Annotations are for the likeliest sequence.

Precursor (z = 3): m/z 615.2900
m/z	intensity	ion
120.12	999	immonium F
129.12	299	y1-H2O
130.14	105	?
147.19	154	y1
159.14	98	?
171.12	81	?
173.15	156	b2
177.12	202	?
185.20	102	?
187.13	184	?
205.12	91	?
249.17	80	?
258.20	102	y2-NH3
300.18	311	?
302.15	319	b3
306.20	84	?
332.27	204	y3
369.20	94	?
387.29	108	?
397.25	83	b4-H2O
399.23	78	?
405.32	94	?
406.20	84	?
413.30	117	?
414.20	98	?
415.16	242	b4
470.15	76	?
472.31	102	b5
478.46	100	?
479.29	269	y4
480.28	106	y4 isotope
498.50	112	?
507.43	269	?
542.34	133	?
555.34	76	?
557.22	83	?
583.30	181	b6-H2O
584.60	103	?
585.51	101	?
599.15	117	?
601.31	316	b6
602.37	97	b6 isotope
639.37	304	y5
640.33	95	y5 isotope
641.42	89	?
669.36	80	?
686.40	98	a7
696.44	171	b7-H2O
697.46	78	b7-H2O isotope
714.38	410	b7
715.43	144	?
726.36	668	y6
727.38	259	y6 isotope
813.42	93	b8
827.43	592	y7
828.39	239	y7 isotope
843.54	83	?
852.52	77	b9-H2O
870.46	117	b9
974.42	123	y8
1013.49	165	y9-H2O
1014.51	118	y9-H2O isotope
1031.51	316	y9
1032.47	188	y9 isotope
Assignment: N[Deamidated]GELGELVGFTSC[Carbamidomethyl]FGQK
Posterior probability: 98%
PTMs: deamidation on N1 and carbamidomethylation on C13
Monoisotopic mass: 1842.8458 Da
Mass error: +1.3 ppm
Share of listed intensity explained: 68%
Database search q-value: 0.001
Measured neutral mass: 1842.848 Da
Stretches of unproven order: N1-G2, G15-Q16

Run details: Species in the dataset: Rhizobium sp. Leaf68 and Sphingomonas sp. Leaf257. The protease used was trypsin. Measured on Orbitrap Fusion (HCD). Fragment tolerance: 0.5 m/z.